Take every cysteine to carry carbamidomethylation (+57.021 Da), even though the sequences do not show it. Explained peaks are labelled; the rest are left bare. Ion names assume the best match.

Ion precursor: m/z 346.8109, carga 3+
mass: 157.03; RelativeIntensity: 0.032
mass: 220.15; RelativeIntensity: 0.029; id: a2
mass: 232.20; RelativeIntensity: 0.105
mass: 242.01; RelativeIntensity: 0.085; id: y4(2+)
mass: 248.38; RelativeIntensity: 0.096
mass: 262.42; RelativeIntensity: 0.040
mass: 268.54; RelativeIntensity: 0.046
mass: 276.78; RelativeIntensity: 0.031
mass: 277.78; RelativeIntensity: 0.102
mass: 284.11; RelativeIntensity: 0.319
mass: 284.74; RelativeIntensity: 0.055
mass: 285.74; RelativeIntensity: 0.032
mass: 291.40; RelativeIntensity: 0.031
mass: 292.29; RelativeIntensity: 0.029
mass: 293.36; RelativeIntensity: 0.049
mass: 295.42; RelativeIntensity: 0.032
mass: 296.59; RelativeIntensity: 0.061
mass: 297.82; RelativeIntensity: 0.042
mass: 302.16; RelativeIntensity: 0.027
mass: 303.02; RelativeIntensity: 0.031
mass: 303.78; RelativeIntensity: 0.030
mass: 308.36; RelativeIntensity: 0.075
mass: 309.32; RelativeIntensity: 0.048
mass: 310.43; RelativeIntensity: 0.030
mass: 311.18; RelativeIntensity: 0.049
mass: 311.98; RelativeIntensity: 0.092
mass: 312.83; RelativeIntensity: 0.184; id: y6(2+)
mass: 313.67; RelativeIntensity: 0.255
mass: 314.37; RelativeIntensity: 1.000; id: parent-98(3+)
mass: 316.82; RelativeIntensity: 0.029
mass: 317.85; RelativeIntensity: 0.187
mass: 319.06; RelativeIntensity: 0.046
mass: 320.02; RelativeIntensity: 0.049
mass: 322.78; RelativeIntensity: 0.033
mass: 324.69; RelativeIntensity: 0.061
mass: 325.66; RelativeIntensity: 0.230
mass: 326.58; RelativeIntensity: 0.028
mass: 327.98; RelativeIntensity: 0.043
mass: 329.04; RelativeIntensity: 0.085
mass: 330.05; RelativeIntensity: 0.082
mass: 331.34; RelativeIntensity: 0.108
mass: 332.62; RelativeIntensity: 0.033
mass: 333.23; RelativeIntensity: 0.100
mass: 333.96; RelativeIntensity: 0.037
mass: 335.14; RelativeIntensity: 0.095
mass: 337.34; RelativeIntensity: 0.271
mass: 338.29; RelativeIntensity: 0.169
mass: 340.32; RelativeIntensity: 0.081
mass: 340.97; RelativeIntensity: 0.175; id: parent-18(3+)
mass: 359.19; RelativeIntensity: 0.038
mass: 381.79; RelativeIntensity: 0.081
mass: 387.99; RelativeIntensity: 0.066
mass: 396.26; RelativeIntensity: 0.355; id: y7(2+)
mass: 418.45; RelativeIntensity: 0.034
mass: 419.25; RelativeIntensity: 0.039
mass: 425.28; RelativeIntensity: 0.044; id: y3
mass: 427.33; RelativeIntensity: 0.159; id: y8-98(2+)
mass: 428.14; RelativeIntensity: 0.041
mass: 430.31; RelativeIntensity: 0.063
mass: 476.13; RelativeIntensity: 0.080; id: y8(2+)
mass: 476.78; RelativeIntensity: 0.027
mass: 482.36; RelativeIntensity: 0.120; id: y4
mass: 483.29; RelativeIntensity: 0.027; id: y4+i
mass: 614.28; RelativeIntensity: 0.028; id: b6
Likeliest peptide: SCS[Phospho]AAGLHR, probability 95%
Calculated mass: 1037.4114 Da
Matched intensity: 37%
Bond coverage: 5 of 8
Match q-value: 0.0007
Stretches of unproven order: L7-R9

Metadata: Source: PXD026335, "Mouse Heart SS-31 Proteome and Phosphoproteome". Species of origin: Mus musculus. Sample conditions: material: heart; extract: phosphopeptide enrichment (Fe-IMAC); method: LTQ Orbitrap Velos, CID ion trap MS/MS. Enzyme used for proteolysis: trypsin. The spectra were recorded with CID fragmentation. Fragment m/z values are accurate only to about 0.5.